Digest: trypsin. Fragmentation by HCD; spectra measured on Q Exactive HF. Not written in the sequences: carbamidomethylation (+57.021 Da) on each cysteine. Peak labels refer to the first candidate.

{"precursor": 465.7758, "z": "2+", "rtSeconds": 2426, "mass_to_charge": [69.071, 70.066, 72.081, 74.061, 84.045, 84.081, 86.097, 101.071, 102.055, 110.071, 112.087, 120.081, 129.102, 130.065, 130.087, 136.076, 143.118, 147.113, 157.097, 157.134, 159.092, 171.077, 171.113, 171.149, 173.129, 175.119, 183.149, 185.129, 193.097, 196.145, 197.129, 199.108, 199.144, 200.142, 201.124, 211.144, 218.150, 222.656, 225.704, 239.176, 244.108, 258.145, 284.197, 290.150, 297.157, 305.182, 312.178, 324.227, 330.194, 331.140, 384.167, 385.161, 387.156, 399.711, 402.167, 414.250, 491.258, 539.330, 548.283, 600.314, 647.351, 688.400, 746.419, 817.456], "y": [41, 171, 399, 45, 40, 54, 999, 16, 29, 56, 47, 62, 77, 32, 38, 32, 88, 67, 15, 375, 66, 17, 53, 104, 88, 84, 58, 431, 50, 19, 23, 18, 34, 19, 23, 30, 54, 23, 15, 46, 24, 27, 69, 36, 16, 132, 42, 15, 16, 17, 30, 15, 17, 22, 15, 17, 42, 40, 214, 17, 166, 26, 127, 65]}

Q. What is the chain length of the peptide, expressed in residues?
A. 9 residues long.

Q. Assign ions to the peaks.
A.
* 147.113 = y1
* 218.150 = y2
* 305.182 = y3
* 491.258 = y4
* 548.283 = y5
* 647.351 = y6
* 746.419 = y7
* 817.456 = y8
* 185.129 = b2
* 284.197 = b3
* 129.102 = y1-H2O
* 130.087 = y1-NH3
* 201.124 = y2-NH3
* 157.134 = a2
* 143.118 = int(AV-CO)
* 157.097 = int(VG)
* 171.113 = int(AV)
* 171.149 = int(VV-CO)
* 199.144 = int(VV)
* 244.108 = int(GW)
* 331.140 = int(GWS)
* 72.081 = imm V
* 84.081 = imm K-NH3
* 86.097 = imm L/I
* 159.092 = imm W

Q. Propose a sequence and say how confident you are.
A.
1. IAVVGWSAK, probability 99%

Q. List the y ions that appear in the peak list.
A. y1, y2, y3, y4, y5, y6, y7 and y8.

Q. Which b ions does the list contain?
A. b2 and b3.